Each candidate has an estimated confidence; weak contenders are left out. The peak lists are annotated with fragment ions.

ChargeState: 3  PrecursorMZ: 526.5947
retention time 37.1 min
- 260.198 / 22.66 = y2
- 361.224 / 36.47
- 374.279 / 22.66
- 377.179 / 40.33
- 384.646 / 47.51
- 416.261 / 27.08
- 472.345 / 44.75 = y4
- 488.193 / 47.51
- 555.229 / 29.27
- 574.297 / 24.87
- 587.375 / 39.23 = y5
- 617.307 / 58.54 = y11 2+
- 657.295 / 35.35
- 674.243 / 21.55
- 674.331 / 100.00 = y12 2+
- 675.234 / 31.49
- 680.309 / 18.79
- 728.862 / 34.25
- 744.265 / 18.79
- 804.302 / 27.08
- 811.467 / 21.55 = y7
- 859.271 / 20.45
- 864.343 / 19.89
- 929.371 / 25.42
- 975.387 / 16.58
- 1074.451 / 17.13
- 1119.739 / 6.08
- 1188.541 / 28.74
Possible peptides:
#1 MVNSGYDHSDVILK [probable]
Elemental formula: C68H108N18O23S | Precursor mass error: +4.3 ppm | Intensity explained: 32% | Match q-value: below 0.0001 | Precursor neutral mass: 1576.762 Da

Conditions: Origin (species): Flavobacterium johnsoniae. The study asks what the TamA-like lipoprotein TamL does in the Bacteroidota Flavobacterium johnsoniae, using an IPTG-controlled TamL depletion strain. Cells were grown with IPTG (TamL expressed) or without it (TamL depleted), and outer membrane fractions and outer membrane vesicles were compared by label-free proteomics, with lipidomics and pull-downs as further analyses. Recorded for this sample: medium: CYE medium. Proteins were cut into peptides with trypsin. Instrument used: timsTOF Pro.